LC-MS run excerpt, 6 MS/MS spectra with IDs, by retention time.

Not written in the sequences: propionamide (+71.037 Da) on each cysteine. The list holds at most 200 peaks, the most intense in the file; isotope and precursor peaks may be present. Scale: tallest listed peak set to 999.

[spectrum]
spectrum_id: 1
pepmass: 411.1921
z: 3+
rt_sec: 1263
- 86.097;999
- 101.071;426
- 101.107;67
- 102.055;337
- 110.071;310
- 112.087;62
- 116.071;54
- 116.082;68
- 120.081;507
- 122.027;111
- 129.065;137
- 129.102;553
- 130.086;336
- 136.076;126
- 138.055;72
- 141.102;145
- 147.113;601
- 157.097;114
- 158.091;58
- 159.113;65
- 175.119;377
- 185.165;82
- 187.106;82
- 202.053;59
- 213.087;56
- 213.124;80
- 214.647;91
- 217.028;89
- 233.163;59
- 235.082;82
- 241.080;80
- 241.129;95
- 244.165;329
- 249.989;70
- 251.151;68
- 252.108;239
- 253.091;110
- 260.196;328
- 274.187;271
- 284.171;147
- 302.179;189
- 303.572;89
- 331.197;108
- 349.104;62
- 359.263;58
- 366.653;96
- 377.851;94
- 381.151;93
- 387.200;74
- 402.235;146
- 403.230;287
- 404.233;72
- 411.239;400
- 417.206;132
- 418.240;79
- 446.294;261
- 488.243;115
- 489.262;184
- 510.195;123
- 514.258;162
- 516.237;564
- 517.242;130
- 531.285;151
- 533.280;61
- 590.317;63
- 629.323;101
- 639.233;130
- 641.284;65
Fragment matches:
m/z 147.113: y1 +K
m/z 260.196: y2 +L
m/z 359.263: y3 +V
m/z 446.294: y4 +S
m/z 252.108: b2 +NH
m/z 381.151: b3 +E
m/z 510.195: b4 +E
m/z 639.233: b5 +E
m/z 129.102: y1-H2O
m/z 130.086: y1-NH3
m/z 214.647: y4-H2O(2+)
m/z 417.206: y7-H2O(2+)
m/z 235.082: b2-NH3
m/z 86.097: imm(L/I)
m/z 101.107: imm(K)
m/z 102.055: imm(E)
m/z 110.071: imm(H)
Best match: NHEEEM[Oxidation]SVLK
Reliability: very strong, 99%
PTMs: oxidation on M6
Chemical formula: C50H82N14O20S
Error: -0.5 ppm
Protein: Keratin, type I cytoskeletal 19 (KRT19, P08728)
Location: 216-225
Taxon: Bos taurus
Probably co-isolated: FIHDQTSASPK (3+), giving y2 244.165, y3 331.197, y4 402.235, y5 489.262, y6 590.317

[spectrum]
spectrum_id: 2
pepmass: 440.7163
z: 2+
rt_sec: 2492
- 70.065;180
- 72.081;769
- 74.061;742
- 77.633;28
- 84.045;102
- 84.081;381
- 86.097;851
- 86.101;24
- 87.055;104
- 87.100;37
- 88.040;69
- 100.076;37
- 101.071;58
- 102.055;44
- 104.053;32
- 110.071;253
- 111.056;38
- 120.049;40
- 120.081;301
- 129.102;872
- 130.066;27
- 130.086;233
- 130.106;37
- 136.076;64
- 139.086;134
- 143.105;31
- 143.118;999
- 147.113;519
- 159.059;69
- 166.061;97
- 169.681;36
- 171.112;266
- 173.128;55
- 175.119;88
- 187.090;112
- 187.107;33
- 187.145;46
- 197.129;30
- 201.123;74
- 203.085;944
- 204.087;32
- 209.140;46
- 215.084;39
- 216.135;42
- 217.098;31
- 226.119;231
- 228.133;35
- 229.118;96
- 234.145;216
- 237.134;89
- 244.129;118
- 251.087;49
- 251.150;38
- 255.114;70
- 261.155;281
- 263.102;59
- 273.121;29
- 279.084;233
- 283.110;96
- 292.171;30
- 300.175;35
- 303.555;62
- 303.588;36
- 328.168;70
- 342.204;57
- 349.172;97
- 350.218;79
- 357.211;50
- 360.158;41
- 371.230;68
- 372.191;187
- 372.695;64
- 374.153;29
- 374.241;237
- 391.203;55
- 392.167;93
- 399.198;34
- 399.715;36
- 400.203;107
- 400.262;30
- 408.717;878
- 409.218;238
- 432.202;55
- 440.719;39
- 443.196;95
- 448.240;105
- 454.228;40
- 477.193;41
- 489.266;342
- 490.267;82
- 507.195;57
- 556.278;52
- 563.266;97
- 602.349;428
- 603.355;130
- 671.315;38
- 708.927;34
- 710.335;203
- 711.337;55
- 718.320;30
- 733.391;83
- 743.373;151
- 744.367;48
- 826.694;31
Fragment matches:
m/z 147.113: y1 +K
m/z 261.155: y2 +N
m/z 374.241: y3 +L
m/z 489.266: y4 +D
m/z 602.349: y5 +L
m/z 733.391: y6 +M
m/z 279.084: b2 +M[Oxidation]M
m/z 392.167: b3 +L
m/z 507.195: b4 +D
m/z 129.102: y1-H2O
m/z 130.086: y1-NH3
m/z 244.129: y2-NH3
m/z 357.211: y3-NH3
m/z 215.084: b2-CH4SO
m/z 328.168: b3-CH4SO
m/z 374.153: b3-H2O
m/z 443.196: b4-CH4SO
m/z 556.278: b5-CH4SO
m/z 120.049: a1
m/z 251.087: a2
m/z 408.717: precursor-CH4SO(2+)
m/z 432.202: precursor-NH3(2+)
m/z 440.719: precursor(2+)
m/z 342.204: LDL internal
m/z 360.158: MLD internal
m/z 84.081: imm(K-NH3)
m/z 86.097: imm(L/I)
m/z 87.055: imm(N)
m/z 88.040: imm(D)
m/z 104.053: imm(M)
m/z 87.100: imm(L/I) 13C
m/z 130.106: y1-H2O 13C
m/z 409.218: precursor-CH4SO(2+) 13C
m/z 490.267: y4 13C
m/z 603.355: y5 13C
Best match: M[Oxidation]MLDLNK
Reliability: very strong, 98%
PTMs: oxidation on M1
Chemical formula: C36H65N9O12S2
Error: -1.5 ppm
Protein: Trifunctional enzyme subunit beta, mitochondrial (HADHB, O46629)
Location: 183-189
Taxon: Bos taurus
Probably co-isolated: AVFDVDSK (2+), giving b2 171.112, y2 234.145, y3 349.172, y4 448.240, y5 563.266, y6 710.335

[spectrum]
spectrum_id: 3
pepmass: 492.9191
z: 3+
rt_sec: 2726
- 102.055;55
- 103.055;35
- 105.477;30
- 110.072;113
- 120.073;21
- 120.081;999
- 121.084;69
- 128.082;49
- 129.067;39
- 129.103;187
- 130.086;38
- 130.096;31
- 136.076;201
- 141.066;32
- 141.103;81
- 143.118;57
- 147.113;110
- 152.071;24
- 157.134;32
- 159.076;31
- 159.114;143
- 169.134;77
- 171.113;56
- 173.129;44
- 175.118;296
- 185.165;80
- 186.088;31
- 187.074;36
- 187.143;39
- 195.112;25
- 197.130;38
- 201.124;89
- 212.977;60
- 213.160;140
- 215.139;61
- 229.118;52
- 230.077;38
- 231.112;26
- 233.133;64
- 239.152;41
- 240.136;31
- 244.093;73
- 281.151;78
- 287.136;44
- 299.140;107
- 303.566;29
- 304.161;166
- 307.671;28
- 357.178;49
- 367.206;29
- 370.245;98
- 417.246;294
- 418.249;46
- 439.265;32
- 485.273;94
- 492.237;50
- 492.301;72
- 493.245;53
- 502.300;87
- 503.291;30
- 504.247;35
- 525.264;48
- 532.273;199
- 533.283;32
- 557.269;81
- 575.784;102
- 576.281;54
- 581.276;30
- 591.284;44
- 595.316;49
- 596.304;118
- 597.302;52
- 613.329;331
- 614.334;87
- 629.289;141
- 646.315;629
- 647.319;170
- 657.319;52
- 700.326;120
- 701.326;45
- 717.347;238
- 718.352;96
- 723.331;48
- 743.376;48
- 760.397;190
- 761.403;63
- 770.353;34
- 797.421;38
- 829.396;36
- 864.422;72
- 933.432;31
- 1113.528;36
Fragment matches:
m/z 175.118: y1 +R
m/z 304.161: y2 +E
m/z 417.246: y3 +I
m/z 532.273: y4 +D
m/z 646.315: y5 +N
m/z 717.347: y6 +A
m/z 864.422: y7 +F
m/z 370.245: b3 +KQI
m/z 485.273: b4 +D
m/z 613.329: b5 +Q
m/z 760.397: b6 +F
m/z 287.136: y2-NH3
m/z 629.289: y5-NH3
m/z 700.326: y6-NH3
m/z 239.152: b2-H2O
m/z 240.136: b2-NH3
m/z 120.081: b2-H2O(2+)
m/z 595.316: b5-H2O
m/z 596.304: b5-NH3
m/z 743.376: b6-NH3
m/z 186.088: AN internal
m/z 201.124: ID-CO internal
m/z 229.118: ID internal
m/z 230.077: ND internal
m/z 244.093: DQ internal
m/z 357.178: QID internal
m/z 504.247: IDQF internal
m/z 102.055: imm(E)
m/z 418.249: y3 13C
m/z 597.302: b5-NH3 13C
m/z 614.334: b5 13C
m/z 647.319: y5 13C
m/z 701.326: y6-NH3 13C
m/z 718.352: y6 13C
m/z 761.403: b6 13C
Best match: KQIDQFANDIER
Reliability: very strong, 99%
PTMs: none
Chemical formula: C63H101N19O22
Error: -0.9 ppm
Protein: Dehydrogenase/reductase SDR family member 6 (BDH2, Q3T046)
Location: 63-74
Taxon: Bos taurus

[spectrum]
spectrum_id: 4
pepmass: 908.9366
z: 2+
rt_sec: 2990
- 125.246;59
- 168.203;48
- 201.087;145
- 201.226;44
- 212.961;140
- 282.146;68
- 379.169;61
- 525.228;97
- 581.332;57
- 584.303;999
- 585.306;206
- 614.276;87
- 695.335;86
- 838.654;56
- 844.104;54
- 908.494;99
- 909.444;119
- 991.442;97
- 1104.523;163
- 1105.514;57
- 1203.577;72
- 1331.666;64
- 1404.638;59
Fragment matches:
m/z 584.303: y5
m/z 991.442: y8 +YED
m/z 1104.523: y9 +L
m/z 1203.577: y10 +V
m/z 1331.666: y12 +GA
m/z 201.087: b2 +EA
m/z 614.276: b7
m/z 282.146: b3-H2O
m/z 525.228: b6-H2O
m/z 695.335: b8-H2O
m/z 585.306: y5 13C
Best match: EAVGEGAVLYEDPPDQK
Reliability: strong, 90%
PTMs: none
Chemical formula: C79H121N19O30
Error: +3.3 ppm
Protein: DNA repair nuclease/redox regulator APEX1 (APEX1, P23196)
Location: 36-52
Taxon: Bos taurus

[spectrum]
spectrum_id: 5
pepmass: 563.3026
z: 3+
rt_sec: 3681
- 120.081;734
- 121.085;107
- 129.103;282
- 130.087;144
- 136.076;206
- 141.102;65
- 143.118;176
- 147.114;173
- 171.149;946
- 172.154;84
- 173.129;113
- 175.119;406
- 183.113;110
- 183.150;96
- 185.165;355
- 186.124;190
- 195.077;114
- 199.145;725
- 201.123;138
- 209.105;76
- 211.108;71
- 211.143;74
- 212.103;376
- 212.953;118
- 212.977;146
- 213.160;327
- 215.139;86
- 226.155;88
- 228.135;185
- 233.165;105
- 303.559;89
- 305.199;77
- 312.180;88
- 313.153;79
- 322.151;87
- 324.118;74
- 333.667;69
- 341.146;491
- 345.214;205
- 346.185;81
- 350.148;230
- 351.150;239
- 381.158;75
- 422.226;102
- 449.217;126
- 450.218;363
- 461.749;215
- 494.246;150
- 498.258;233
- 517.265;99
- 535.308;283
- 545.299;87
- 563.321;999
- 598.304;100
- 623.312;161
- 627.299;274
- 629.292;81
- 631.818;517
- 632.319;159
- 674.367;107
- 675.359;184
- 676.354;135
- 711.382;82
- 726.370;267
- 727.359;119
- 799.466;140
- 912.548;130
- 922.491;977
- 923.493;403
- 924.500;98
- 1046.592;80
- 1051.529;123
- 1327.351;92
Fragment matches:
m/z 175.119: y1 +R
m/z 312.180: y2 +H
m/z 498.258: y3 +W
m/z 627.299: y4 +E
m/z 726.370: y5 +V
m/z 922.491: y7 +PV
m/z 461.749: y7(2+)
m/z 1051.529: y8 +E
m/z 631.818: y10(2+) +PN
m/z 199.145: b2 +VV
m/z 517.265: y8-H2O(2+)
m/z 171.149: a2
m/z 341.146: PNE internal
m/z 172.154: a2 13C
m/z 632.319: y10(2+) 13C
m/z 923.493: y7 13C
m/z 924.500: y7 13C2
Best match: VVLNPNEPVVEWHR
Reliability: very strong, 99%
PTMs: none
Chemical formula: C77H118N22O21
Error: +1.1 ppm
Protein: ADP-dependent glucokinase (ADPGK, A2VE47)
Location: 444-457
Taxon: Bos taurus

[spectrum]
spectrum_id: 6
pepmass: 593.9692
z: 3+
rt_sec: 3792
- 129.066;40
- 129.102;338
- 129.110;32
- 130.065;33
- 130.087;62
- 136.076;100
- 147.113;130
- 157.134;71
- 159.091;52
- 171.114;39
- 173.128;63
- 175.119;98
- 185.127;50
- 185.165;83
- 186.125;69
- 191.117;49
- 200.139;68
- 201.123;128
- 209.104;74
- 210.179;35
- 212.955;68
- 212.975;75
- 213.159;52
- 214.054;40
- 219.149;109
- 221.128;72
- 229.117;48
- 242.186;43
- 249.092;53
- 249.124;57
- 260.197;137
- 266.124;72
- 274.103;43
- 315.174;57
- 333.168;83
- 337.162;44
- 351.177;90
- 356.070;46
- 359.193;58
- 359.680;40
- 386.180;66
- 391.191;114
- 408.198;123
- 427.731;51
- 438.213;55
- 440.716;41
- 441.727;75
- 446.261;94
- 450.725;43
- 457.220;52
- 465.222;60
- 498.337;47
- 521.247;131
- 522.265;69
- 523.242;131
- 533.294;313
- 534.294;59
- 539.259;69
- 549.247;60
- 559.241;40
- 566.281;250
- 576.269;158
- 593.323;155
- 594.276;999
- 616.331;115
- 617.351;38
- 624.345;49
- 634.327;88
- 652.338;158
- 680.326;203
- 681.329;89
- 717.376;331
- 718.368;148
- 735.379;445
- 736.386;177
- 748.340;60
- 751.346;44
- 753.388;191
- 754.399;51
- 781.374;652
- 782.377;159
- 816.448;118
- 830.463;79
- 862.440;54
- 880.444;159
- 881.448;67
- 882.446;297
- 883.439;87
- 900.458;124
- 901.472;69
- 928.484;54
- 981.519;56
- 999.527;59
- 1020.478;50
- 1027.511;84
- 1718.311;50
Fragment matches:
m/z 147.113: y1 +K
m/z 260.197: y2 +L
m/z 446.261: y4 +GE
m/z 533.294: y5 +S
m/z 680.326: y6 +M[Oxidation]
m/z 781.374: y7 +T
m/z 391.191: y7(2+)
m/z 880.444: y8 +V
m/z 1027.511: y9 +F
m/z 351.177: b3 +NVH
m/z 438.213: b4 +S
m/z 539.259: b5 +T
m/z 652.338: b6 +L
m/z 753.388: b7 +T
m/z 900.458: b8 +F
m/z 999.527: b9 +V
m/z 129.102: y1-H2O
m/z 130.087: y1-NH3
m/z 242.186: y2-H2O
m/z 616.331: y6-CH4SO
m/z 717.376: y7-CH4SO
m/z 359.193: y7-CH4SO(2+)
m/z 816.448: y8-CH4SO
m/z 862.440: y8-H2O
m/z 333.168: b3-H2O
m/z 521.247: b5-H2O
m/z 634.327: b6-H2O
m/z 735.379: b7-H2O
m/z 882.446: b8-H2O
m/z 441.727: b8-H2O(2+)
m/z 981.519: b9-H2O
m/z 186.125: a2
m/z 624.345: a6
m/z 173.128: VT-CO internal
m/z 201.123: VT internal
m/z 221.128: TF-CO internal
m/z 249.092: TM[Oxidation] internal
m/z 249.124: TF internal
m/z 274.103: SGE internal
m/z 534.294: y5 13C
m/z 681.329: y6 13C
m/z 736.386: b7-H2O 13C
m/z 782.377: y7 13C
m/z 881.448: y8 13C
Best match: NVHSTLTFVTM[Oxidation]SGELK
Reliability: very strong, 99%
PTMs: oxidation on M11
Chemical formula: C77H126N20O26S
Error: -0.9 ppm
Protein: Phenazine biosynthesis-like domain-containing protein (PBLD, Q2HJF4)
Location: 96-111
Taxon: Bos taurus

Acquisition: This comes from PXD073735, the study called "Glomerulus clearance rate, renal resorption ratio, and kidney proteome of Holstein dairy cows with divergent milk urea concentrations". The material is from Bos taurus. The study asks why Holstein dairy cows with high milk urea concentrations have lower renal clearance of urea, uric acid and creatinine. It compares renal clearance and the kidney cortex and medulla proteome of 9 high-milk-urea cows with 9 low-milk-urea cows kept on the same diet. Proteins were subjected to digestion with trypsin. The measurements were made on Q Exactive HF.